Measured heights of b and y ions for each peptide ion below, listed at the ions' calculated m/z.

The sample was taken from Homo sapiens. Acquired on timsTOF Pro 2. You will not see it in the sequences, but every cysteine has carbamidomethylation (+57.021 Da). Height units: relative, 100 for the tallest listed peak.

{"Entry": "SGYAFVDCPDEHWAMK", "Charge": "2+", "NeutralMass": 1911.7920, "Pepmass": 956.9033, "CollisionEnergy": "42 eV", "mz_values": [308.124, 379.161, 1173.482, 349.190, 535.270, 1288.509, 526.230, 672.329, 1013.451, 625.298, 1534.645, 1635.653], "intensity_values": [100, 73, 62, 51, 41, 32, 31, 28, 28, 19, 15, 14], "annotation": ["b3", "b4", "y9", "y3", "y4", "y10", "b5", "y5", "y8", "b6", "y12", "b14"]}

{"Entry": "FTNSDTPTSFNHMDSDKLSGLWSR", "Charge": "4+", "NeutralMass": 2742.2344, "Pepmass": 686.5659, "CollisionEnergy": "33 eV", "mz_values": [766.370, 448.230, 705.368, 1394.673, 450.198, 1039.492, 561.314, 1191.045, 618.336, 818.452, 899.355, 823.391, 1148.606], "intensity_values": [100, 67, 62, 59, 51, 51, 49, 47, 33, 29, 28, 14, 12], "annotation": ["y13++", "y3", "y6", "y12", "b4", "y18++", "y4", "y21++", "y5", "y7", "b16++", "y14++", "y10"]}

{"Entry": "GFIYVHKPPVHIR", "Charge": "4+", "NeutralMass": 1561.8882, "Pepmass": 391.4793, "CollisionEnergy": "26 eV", "mz_values": [359.722, 425.262, 846.531, 621.383, 718.436, 311.195, 492.299, 524.330], "intensity_values": [100, 100, 84, 80, 76, 64, 51, 42], "annotation": ["y6++", "y3", "y7", "y5", "y6", "y5++", "y8++", "y4"]}

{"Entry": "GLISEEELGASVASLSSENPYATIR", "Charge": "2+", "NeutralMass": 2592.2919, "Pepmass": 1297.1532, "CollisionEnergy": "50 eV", "mz_values": [1256.637, 999.499, 1665.844, 1456.753, 963.489, 1137.553, 1408.707, 1050.521], "intensity_values": [100, 88, 83, 70, 52, 52, 52, 27], "annotation": ["b13", "b10", "y16", "b15", "y8", "y10", "y13", "y9"]}

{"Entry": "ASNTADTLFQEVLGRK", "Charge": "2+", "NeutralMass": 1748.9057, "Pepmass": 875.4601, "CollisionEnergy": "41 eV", "mz_values": [829.489, 701.430, 360.235, 661.279, 976.557, 1089.641, 374.167, 1591.844, 560.231, 1190.689, 473.319, 774.363, 1049.490, 921.431, 1376.753, 445.204, 572.388, 1305.716], "intensity_values": [100, 65, 52, 49, 48, 41, 40, 40, 34, 31, 29, 25, 25, 15, 15, 12, 11, 11], "annotation": ["y7", "y6", "y3", "b7", "y8", "y9", "b4", "y14", "b6", "y10", "y4", "b8", "b10", "b9", "y12", "b5", "y5", "y11"]}

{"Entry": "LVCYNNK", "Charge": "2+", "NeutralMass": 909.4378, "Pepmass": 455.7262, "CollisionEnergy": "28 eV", "mz_values": [698.293, 373.190, 797.361, 375.199, 538.262, 261.156], "intensity_values": [100, 79, 64, 63, 45, 26], "annotation": ["y5", "b3", "y6", "y3", "y4", "y2"]}

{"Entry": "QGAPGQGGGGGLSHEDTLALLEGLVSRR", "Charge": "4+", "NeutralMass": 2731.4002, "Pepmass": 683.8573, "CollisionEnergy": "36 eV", "mz_values": [721.920, 786.441, 557.341, 898.487, 521.822, 1108.551, 1097.582, 257.124, 465.280, 816.469, 1190.122, 664.406, 687.426, 955.029, 344.217, 1571.875], "intensity_values": [100, 84, 80, 79, 76, 69, 67, 43, 40, 37, 33, 30, 19, 19, 17, 14], "annotation": ["y13++", "y14++", "y10++", "y16++", "y9++", "b24++", "y22++", "b3", "y8++", "y7", "y24++", "y12++", "y6", "y17++", "y6++", "y14"]}

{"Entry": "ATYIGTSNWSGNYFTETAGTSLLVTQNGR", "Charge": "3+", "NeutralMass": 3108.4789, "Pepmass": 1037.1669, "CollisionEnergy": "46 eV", "mz_values": [474.242, 607.309, 1252.559, 674.358, 336.155, 1331.131, 1216.664, 1088.606, 575.290, 1415.623, 900.526, 787.442, 1317.712, 608.836, 449.239, 987.558, 346.183, 694.341, 994.463, 1446.755, 1145.627], "intensity_values": [100, 100, 91, 86, 73, 73, 62, 61, 55, 54, 51, 47, 45, 35, 32, 32, 31, 30, 30, 28, 27], "annotation": ["y4", "b6", "b12", "y6", "b3", "y25++", "y12", "y10", "y5", "b13", "y8", "y7", "y13", "y12++", "b4", "y9", "y3", "b7", "b9", "y14", "y11"]}

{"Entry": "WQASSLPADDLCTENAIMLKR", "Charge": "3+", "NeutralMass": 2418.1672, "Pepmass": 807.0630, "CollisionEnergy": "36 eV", "mz_values": [873.929, 973.987, 1053.022, 1017.503, 386.182, 789.884, 1075.593, 930.471, 416.298, 825.403, 1235.624, 538.300, 315.145, 1117.051, 674.857, 732.371, 560.246, 845.503, 303.214, 841.420, 547.338, 1649.799, 1071.474, 974.545, 673.330, 660.423, 1348.708, 1578.761, 473.214], "intensity_values": [100, 83, 82, 73, 61, 61, 61, 60, 51, 44, 40, 39, 38, 37, 30, 29, 28, 25, 24, 24, 23, 23, 22, 20, 12, 11, 11, 11, 10], "annotation": ["y15++", "y17++", "y19++", "y18++", "b3", "y13++", "y9", "y16++", "y3", "y14++", "y10", "y9++", "b2", "y20++", "y11++", "y12++", "b5", "y7", "y2", "b8", "y4", "y14", "b10", "y8", "b6", "y5", "y11", "y13", "b4"]}

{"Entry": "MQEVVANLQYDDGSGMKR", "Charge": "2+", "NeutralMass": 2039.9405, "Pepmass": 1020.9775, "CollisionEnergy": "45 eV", "mz_values": [1013.508, 389.149, 865.383, 587.286, 885.450, 491.276, 1652.806, 1291.599, 658.323, 1383.632, 1156.505, 1269.589, 750.356, 1028.447, 1553.738, 488.217, 635.329, 578.308, 772.366, 1406.626, 1454.669], "intensity_values": [100, 86, 77, 65, 64, 61, 55, 53, 37, 37, 33, 31, 28, 24, 24, 21, 21, 11, 11, 10, 10], "annotation": ["b9", "b3", "y8", "b5", "b8", "y4", "y15", "b11", "b6", "y12", "y10", "y11", "y7", "y9", "y14", "b4", "y6", "y5", "b7", "b12", "y13"]}

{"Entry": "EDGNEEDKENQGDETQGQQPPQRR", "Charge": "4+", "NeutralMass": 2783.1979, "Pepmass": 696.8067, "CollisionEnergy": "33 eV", "mz_values": [748.864, 662.839, 598.318, 720.353, 869.914, 327.196, 483.765, 998.483, 547.794, 674.226, 653.384, 580.721, 245.077, 812.893, 789.253, 1460.541, 673.261, 934.436, 1046.391], "intensity_values": [100, 66, 60, 35, 29, 23, 23, 22, 21, 18, 13, 13, 11, 11, 5, 5, 5, 5, 5], "annotation": ["y13++", "y11++", "y10++", "y12++", "y15++", "y5++", "y8++", "y17++", "y9++", "b6", "y5", "b10++", "b2", "y14++", "b7", "b13", "b12++", "y16++", "b9"]}

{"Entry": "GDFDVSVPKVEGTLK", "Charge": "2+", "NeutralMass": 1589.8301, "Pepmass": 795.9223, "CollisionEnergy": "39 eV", "mz_values": [534.219, 720.320, 646.377, 970.593, 1156.694, 547.309, 418.266, 871.525, 320.124, 621.251, 1057.625, 435.151, 1044.536, 1271.721, 945.468, 1173.579], "intensity_values": [100, 48, 45, 45, 41, 38, 36, 36, 19, 18, 16, 9, 9, 9, 7, 7], "annotation": ["b5", "b7", "y6", "y9", "y11", "y5", "y4", "y8", "b3", "b6", "y10", "b4", "b10", "y12", "b9", "b11"]}